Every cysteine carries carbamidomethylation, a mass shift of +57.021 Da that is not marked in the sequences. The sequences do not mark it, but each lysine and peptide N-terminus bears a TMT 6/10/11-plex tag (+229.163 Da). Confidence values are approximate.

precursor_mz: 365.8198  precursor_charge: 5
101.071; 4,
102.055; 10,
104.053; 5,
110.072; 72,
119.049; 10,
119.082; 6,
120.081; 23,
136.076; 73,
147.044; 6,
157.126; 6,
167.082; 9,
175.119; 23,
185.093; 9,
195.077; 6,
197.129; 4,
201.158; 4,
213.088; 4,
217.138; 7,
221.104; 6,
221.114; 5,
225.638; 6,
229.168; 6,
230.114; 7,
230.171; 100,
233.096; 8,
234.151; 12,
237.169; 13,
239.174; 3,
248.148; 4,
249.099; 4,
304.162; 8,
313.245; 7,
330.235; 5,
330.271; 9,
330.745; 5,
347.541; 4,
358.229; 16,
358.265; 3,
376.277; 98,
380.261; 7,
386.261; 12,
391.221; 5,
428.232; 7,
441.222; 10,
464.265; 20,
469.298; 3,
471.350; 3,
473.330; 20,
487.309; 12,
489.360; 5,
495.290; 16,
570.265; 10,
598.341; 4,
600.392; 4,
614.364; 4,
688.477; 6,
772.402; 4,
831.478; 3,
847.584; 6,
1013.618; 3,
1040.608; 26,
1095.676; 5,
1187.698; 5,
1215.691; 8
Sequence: QHFESKHPK
Assignment confidence: confident
Mods: only the fixed ones; Theoretical neutral mass: 1824.0615 Da; Bonds covered: 5 of 8; Source protein: Zinc finger protein 706 (ZNF706, Q9Y5V0); Stretches of unproven order: F3-K6
What each peak is:
m/z 101.071: Q immonium
m/z 102.055: E immonium
m/z 110.072: H immonium
m/z 120.081: F immonium
m/z 230.171: whole tag
m/z 237.169: y2++
m/z 248.148: b2++
m/z 330.235: a1
m/z 358.229: b1
m/z 358.265: y1-H2O
m/z 376.277: y1
m/z 473.330: y2
m/z 495.290: b2
m/z 614.364: a3
m/z 1187.698: a6
m/z 1215.691: b6

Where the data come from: The sample under study is from Homo sapiens. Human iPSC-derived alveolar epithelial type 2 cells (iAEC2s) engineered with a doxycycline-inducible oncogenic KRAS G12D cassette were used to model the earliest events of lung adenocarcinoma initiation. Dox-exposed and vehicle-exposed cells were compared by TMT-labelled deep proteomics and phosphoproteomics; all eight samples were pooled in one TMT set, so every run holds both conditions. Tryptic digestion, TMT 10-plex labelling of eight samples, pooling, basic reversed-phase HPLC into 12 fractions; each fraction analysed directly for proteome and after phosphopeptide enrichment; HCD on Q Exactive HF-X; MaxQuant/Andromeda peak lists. Protease for the digest: trypsin. The instrument in this experiment was Q Exactive HF-X. The peak lists were processed by MaxQuant, which moves fragments of known charge to their 1+ m/z.